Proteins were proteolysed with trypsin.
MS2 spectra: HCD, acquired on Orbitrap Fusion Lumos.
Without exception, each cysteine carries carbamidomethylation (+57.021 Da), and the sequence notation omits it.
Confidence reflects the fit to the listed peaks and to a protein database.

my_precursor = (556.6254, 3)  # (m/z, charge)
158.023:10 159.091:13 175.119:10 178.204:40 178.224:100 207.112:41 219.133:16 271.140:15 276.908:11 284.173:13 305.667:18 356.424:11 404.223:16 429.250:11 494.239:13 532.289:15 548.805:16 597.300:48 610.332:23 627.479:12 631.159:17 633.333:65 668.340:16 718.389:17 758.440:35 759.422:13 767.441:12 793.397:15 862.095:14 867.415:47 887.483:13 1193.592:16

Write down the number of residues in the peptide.
12 residues long.

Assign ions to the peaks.
175.119: y1, 404.223: y3, 532.289: y4, 633.333: y5, 494.239: b4, 793.397: b6, 159.091: imm W

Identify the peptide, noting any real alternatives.
1. LHQDLWK(+114.04)TQQTR, probability 0.99

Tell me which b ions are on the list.
b4 and b6.